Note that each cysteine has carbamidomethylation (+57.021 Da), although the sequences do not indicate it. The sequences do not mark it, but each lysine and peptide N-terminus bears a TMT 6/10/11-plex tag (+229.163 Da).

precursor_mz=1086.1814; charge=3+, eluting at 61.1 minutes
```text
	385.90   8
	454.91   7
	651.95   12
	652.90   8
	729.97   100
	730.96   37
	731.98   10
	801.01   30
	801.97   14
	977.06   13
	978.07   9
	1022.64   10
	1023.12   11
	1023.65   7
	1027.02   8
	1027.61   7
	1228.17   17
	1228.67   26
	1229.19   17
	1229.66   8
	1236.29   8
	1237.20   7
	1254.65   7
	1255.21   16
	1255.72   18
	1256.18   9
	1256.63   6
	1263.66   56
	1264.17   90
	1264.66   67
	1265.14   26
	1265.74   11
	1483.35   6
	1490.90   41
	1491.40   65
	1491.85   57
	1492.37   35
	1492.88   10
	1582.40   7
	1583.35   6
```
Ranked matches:
1. TGYTPDITGTSCVDLNECNQAPKPC, 90%
Elemental formula: C130[13C]8H220N34[15N]2O48S3
Calculated mass: 3255.5252 Da
Precursor error: -0.9 ppm
Matched intensity: 50%
Protein: Fibrillin-1 (FBN1, P35555)
Species: Homo sapiens
Observed mass: 3255.522 Da
Peaks accounted for:
```text
	385.90   8 <?>
	454.91   7 <?>
	651.95   12 <b(4)>
	652.90   8 <?>
	729.97   100 <y(4)>
	730.96   37 <y(4) 13C>
	731.98   10 <?>
	801.01   30 <y(5)>
	801.97   14 <y(5) 13C>
	977.06   13 <b(7)>
	978.07   9 <b(7) 13C>
	1022.64   10 <?>
	1023.12   11 <?>
	1023.65   7 <?>
	1027.02   8 <b(17)^2>
	1027.61   7 <?>
	1228.17   17 <?>
	1228.67   26 <b(20)^2>
	1229.19   17 <?>
	1229.66   8 <?>
	1236.29   8 <b(10)>
	1237.20   7 <b(10) 13C>
	1254.65   7 <?>
	1255.21   16 <b(21)-18^2 or b(21)-17^2>
	1255.72   18 <?>
	1256.18   9 <?>
	1256.63   6 <?>
	1263.66   56 <?>
	1264.17   90 <b(21)^2>
	1264.66   67 <?>
	1265.14   26 <?>
	1265.74   11 <?>
	1483.35   6 <b(12)>
	1490.90   41 <?>
	1491.40   65 <b(23)^2>
	1491.85   57 <?>
	1492.37   35 <?>
	1492.88   10 <?>
	1582.40   7 <b(13)>
	1583.35   6 <b(13) 13C>
```

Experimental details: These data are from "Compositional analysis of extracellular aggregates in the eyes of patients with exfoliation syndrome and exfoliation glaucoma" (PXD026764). Biological source: Homo sapiens. Capsules decellularized, lysed in SDS, S-trap trypsin digestion, TMT 11-plex labeling, pH 9 reversed-phase step elution by ACN percentage, then low-pH C18 nanoLC on Orbitrap Fusion with MS3 reporter detection. Recorded for this sample: material: lens capsule; fraction: 17% acetonitrile elution step. Digest: trypsin. Data were collected with CID fragmentation on Orbitrap Fusion. Fragments were measured at unit resolution, so match them within 0.5 m/z.